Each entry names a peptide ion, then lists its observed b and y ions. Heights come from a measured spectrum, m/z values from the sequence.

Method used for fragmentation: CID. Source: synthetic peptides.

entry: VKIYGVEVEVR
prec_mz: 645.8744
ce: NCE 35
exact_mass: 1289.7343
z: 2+
peaks:
  950.494: 1000  # y8+
  1063.578: 996  # y9+
  787.431: 550  # y7+
  631.341: 267  # y5+
  1017.562: 249  # b9+
  228.171: 212  # b2+
  274.187: 205  # y2+
  341.255: 193  # b3+
  596.340: 166  # y10++
  504.318: 150  # b4+
  730.409: 141  # y6+
  660.408: 116  # b6+
  502.298: 116  # y4+
  789.451: 77  # b7+
  561.340: 68  # b5+
  403.230: 59  # y3+
  888.519: 44  # b8+
  1116.630: 38  # b10+
  532.293: 12  # y9++
  394.219: 3  # y7++
  316.174: 1  # y5++
  509.284: 1  # b9++
  330.708: 1  # b6++

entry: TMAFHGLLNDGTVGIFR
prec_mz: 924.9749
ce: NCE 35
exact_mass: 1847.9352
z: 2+
peaks:
  1261.690: 1000  # y12+
  749.430: 680  # y7+
  1091.584: 487  # y10+
  1100.519: 443  # b10+
  699.878: 401  # y13++
  978.500: 393  # y9+
  871.449: 328  # b8+
  808.931: 281  # y15++
  1398.749: 254  # y13+
  758.365: 251  # b7+
  1204.668: 212  # y11+
  864.457: 204  # y8+
  773.412: 151  # y14++
  588.260: 126  # b5+
  985.492: 116  # b9+
  492.293: 104  # y4+
  1357.657: 83  # b13+
  645.281: 81  # b6+
  1674.831: 79  # b16+
  1527.762: 77  # b15+
  692.409: 66  # y6+
  591.361: 62  # y5+
  764.385: 62  # b15++
  322.187: 55  # y2+
  1258.589: 51  # b12+
  1157.541: 48  # b11+
  874.451: 40  # y16++
  1616.854: 31  # y15+
  435.271: 30  # y3+
  1545.817: 28  # y14+
  304.133: 26  # b3+
  837.919: 24  # b16++
  679.332: 17  # b13++
  631.349: 15  # y12++
  436.228: 15  # b8++
  451.201: 12  # b4+
  707.843: 11  # b14++
  1414.678: 11  # b14+
  493.250: 6  # b9++

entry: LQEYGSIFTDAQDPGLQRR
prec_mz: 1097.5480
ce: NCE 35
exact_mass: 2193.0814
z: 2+
peaks:
  726.437: 1000  # y6+
  1468.659: 490  # b13+
  1040.560: 229  # y9+
  1041.006: 229  # y18++
  1154.536: 91  # b10+
  791.393: 54  # b7+
  912.455: 44  # y16++
  1155.587: 33  # y10+
  1039.510: 31  # b9+
  938.462: 29  # b8+
  1353.632: 27  # b12+
  1225.573: 27  # b11+
  678.309: 25  # b6+
  534.256: 10  # b4+
  841.464: 9  # y7+
  520.783: 7  # y9++
  459.279: 5  # y3+
  969.522: 5  # y8+
  572.363: 5  # y4+
  1010.492: 4  # b18++
  628.821: 4  # y11++
  591.277: 4  # b5+
  802.413: 4  # y14++
  1403.703: 3  # y12+
  629.384: 3  # y5+
  331.220: 3  # y2+
  1256.634: 3  # y11+
  830.924: 3  # y15++
  1735.817: 3  # b16+
  702.355: 3  # y12++
  1622.733: 2  # b15+
  1823.903: 1  # y16+
  1660.840: 1  # y15+
  371.193: 1  # b3+
  578.297: 1  # y10++
  1565.712: 1  # b14+
  1603.819: 1  # y14+
  1863.876: 1  # b17+

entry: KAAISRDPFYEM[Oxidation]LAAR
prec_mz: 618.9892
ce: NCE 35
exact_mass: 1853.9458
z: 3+
peaks:
  863.933: 1000  # y15++
  828.414: 791  # y14++
  557.273: 259  # y9++
  736.354: 253  # y12++
  869.419: 168  # y7+
  371.714: 164  # b7++
  742.421: 151  # b7+
  792.896: 131  # y13++
  1113.540: 129  # y9+
  575.306: 79  # b10++
  577.313: 77  # y5+
  706.355: 65  # y6+
  639.828: 64  # b11++
  493.775: 58  # b9++
  430.277: 44  # y4+
  805.406: 44  # b14++
  713.345: 42  # b12++
  471.293: 37  # b5+
  692.838: 32  # y11++
  769.887: 32  # b13++
  840.924: 27  # b15++
  317.193: 25  # y3+
  435.213: 21  # y7++
  384.261: 17  # b4+
  246.156: 16  # y2+
  200.139: 15  # b2+
  986.542: 14  # b9+
  271.176: 11  # b3+
  1149.605: 10  # b10+
  839.473: 10  # b8+
  508.747: 10  # y8++
  1016.487: 7  # y8+
  314.200: 6  # b6++
  175.119: 6  # y1+
  420.240: 6  # b8++
  236.150: 6  # b5++
  627.394: 6  # b6+
  289.160: 3  # y5++
  1228.567: 3  # y10+
  1278.648: 2  # b11+
  215.642: 2  # y4++
  1425.683: 1  # b12+

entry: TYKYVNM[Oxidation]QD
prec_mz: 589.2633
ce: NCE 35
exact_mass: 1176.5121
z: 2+
peaks:
  522.745: 1000  # b8++
  523.182: 1000  # y4+
  655.345: 650  # b5+
  785.313: 509  # y6+
  913.408: 369  # y7+
  393.213: 147  # b3+
  265.118: 146  # b2+
  916.423: 141  # b7+
  769.388: 127  # b6+
  409.139: 107  # y3+
  262.103: 90  # y2+
  556.277: 54  # b4+
  458.715: 41  # b7++
  622.250: 39  # y5+
  538.740: 18  # y8++
  1044.482: 11  # b8+
  457.208: 10  # y7++
  1076.472: 4  # y8+
  385.198: 2  # b6++
  328.176: 1  # b5++

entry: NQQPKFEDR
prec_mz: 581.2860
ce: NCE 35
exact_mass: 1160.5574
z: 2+
peaks:
  791.405: 1000  # y6+
  290.146: 237  # y2+
  919.463: 209  # y7+
  872.426: 188  # b7+
  243.109: 160  # b2+
  371.167: 157  # b3+
  566.257: 132  # y4+
  987.453: 121  # b8+
  175.119: 81  # y1+
  524.265: 61  # y8++
  419.188: 52  # y3+
  694.352: 31  # y5+
  460.235: 26  # y7++
  372.195: 22  # b6++
  396.206: 19  # y6++
  743.383: 18  # b6+
  436.717: 10  # b7++
  468.220: 5  # b4+
  494.230: 5  # b8++
  347.680: 4  # y5++
  596.315: 3  # b5+
  1047.522: 2  # y8+

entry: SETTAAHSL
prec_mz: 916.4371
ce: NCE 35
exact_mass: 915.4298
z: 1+
peaks:
  698.310: 1000  # b7+
  785.342: 868  # b8+
  356.193: 357  # y3+
  700.362: 279  # y7+
  427.230: 161  # y4+
  498.267: 100  # y5+
  599.315: 97  # y6+
  561.251: 53  # b6+
  490.214: 18  # b5+
  419.177: 12  # b4+
  829.405: 4  # y8+

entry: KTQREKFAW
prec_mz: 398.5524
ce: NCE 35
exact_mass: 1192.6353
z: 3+
peaks:
  533.277: 1000  # y8++
  495.280: 184  # b8++
  205.097: 156  # y1+
  482.754: 132  # y7++
  386.227: 58  # b6++
  459.761: 40  # b7++
  257.658: 35  # b4++
  276.134: 34  # y2+
  276.152: 34  # y4++
  340.674: 14  # y5++
  643.352: 10  # b5+
  230.150: 10  # b2+
  423.203: 9  # y3+
  551.298: 8  # y4+
  358.208: 7  # b3+
  680.340: 6  # y5+
  418.724: 5  # y6++
  514.310: 4  # b4+
  836.441: 3  # y6+
  771.447: 2  # b6+
  964.500: 1  # y7+

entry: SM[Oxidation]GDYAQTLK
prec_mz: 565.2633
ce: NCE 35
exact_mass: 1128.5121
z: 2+
peaks:
  895.452: 1000  # y8+
  723.404: 173  # y6+
  235.075: 152  # b2+
  361.245: 133  # y3+
  407.123: 99  # b4+
  489.303: 92  # y4+
  560.340: 82  # y5+
  521.747: 79  # y9++
  838.430: 75  # y7+
  769.282: 56  # b7+
  641.224: 33  # b6+
  983.414: 30  # b9+
  260.197: 26  # y2+
  362.205: 20  # y6++
  292.096: 19  # b3+
  870.330: 15  # b8+
  419.719: 1  # y7++
  448.230: 1  # y8++
  570.186: 1  # b5+

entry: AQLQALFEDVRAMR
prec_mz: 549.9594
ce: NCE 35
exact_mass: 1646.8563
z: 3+
peaks:
  724.888: 1000  # y12++
  668.346: 363  # y11++
  604.316: 190  # y10++
  200.103: 98  # b2+
  512.256: 69  # y8++
  512.283: 69  # b5+
  316.687: 58  # y5++
  568.798: 53  # y9++
  313.187: 43  # b3+
  533.298: 18  # y4+
  625.367: 18  # b6+
  441.246: 17  # b4+
  438.721: 15  # y7++
  374.200: 13  # y6++
  632.366: 9  # y5+
  772.435: 9  # b7+
  175.119: 8  # y1+
  1016.505: 8  # b9+
  747.393: 7  # y6+
  737.380: 7  # b13++
  788.917: 6  # y13++
  377.197: 5  # y3+
  636.341: 4  # b11++
  306.159: 4  # y2+
  267.152: 3  # y4++
  189.102: 2  # y3++
  901.478: 2  # b8+
  1115.573: 1  # b10+
  1023.504: 1  # y8+

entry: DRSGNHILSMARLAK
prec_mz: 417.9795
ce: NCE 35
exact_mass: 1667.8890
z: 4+
peaks:
  445.268: 1000  # y8++
  334.149: 270  # b6++
  501.810: 253  # y9++
  390.691: 247  # b7++
  667.291: 161  # b6+
  508.268: 155  # b14+++
  380.562: 104  # y10+++
  334.876: 103  # y9+++
  530.232: 101  # b5+
  388.726: 88  # y7++
  484.589: 79  # b13+++
  446.895: 65  # b12+++
  447.233: 65  # b8++
  776.445: 55  # y7+
  689.413: 50  # y6+
  558.372: 37  # y5+
  147.113: 37  # y1+
  490.749: 35  # b9++
  345.210: 33  # y6++
  777.438: 25  # y14++
  487.335: 21  # y4+
  570.340: 20  # y10++
  518.628: 17  # y14+++
  331.234: 17  # y3+
  359.167: 17  # b3+
  466.594: 14  # y13+++
  218.150: 13  # y2+
  298.491: 12  # b8+++
  437.584: 12  # y12+++
  726.380: 11  # b13++
  244.171: 11  # y4++
  272.135: 9  # b2+
  327.502: 9  # b9+++
  669.838: 9  # b12++
  394.861: 9  # b11+++
  371.182: 8  # b10+++
  556.269: 7  # b10++
  259.486: 4  # y7+++
  279.690: 4  # y5++
  297.181: 3  # y8+++
  223.102: 3  # b6+++
  889.529: 3  # y8+
  230.476: 3  # y6+++
  780.375: 3  # b7+
  699.388: 2  # y13++
  265.620: 2  # b5++
  627.361: 2  # y11++
  166.121: 2  # y3++
  180.087: 2  # b3++
  418.576: 1  # y11+++
  163.117: 1  # y4+++
  893.459: 1  # b8+
  980.491: 1  # b9+
  1111.531: 1  # b10+